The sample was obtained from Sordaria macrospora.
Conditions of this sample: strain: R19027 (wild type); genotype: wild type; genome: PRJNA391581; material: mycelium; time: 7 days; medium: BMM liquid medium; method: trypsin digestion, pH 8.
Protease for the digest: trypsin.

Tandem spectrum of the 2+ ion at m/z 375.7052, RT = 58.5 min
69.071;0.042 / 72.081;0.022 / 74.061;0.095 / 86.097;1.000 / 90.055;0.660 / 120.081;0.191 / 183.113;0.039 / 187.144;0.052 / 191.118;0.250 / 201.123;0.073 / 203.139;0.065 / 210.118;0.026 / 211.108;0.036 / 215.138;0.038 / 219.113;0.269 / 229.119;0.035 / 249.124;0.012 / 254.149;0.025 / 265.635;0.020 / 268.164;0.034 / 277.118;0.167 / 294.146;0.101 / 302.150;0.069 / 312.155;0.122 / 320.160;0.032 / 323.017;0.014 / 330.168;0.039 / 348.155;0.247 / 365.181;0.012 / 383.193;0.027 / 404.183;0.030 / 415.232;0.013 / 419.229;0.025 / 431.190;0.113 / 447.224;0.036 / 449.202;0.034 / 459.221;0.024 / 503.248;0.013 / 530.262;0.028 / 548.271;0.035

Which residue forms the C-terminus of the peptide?
Residue: alanine (A).

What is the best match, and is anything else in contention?
AFEVTIA [strong]

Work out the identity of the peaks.
90.055 (y1) | 203.139 (y2) | 219.113 (b2) | 348.155 (b3) | 447.224 (b4) | 548.271 (b5) | 530.262 (b5-H2O) | 191.118 (a2) | 320.160 (a3) | 419.229 (a4) | 183.113 (int VT-H2O) | 187.144 (int TI-CO) | 201.123 (int VT) | 211.108 (int EV-H2O) | 215.138 (int TI) | 229.119 (int EV) | 249.124 (int FE-CO) | 277.118 (int FE) | 312.155 (int EVT-H2O) | 330.168 (int EVT) | 72.081 (Imm-V) | 74.061 (Imm-T) | 86.097 (Imm-L/I) | 120.081 (Imm-F)

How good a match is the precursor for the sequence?
The expected m/z is 375.7053, making the error -0.1 ppm.

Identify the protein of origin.
DJ-1/PfpI domain-containing protein (SMACR_00892, A0A8S8ZPG9), residues 49 to 55.